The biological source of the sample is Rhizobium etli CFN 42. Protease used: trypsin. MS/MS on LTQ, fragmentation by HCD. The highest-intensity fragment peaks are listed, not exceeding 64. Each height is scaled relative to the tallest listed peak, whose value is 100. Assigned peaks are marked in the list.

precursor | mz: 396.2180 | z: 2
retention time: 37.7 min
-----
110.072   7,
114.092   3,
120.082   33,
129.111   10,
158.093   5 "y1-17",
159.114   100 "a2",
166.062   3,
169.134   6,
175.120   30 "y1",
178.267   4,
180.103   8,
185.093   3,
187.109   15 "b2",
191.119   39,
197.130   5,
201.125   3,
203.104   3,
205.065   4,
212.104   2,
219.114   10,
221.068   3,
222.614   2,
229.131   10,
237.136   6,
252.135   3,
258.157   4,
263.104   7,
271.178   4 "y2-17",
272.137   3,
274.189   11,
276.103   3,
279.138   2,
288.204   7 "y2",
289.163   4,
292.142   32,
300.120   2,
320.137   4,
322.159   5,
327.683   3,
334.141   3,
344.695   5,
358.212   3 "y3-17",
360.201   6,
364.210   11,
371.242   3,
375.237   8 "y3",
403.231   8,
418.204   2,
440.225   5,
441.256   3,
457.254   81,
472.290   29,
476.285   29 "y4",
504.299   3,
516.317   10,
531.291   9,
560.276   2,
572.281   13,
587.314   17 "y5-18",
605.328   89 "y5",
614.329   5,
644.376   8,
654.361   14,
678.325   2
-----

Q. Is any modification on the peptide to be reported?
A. None to report.

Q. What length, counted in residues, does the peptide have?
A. It contains 7 residues.

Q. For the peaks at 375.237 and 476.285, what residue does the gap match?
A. A residue mass of 101.048, that of threonine (T), matches the observed gap of 101.048.

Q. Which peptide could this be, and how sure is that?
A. SVETSLR
Conf.: 0.99
Other possibilities: none
Probable co-eluting peptide: AFDPANR, 2+, precursor 395.70. Ions: 219.114 [b2] | 289.163 [y2] | 334.141 [b3] | 360.201 [y3] | 457.254 [y4] | 572.281 [y5]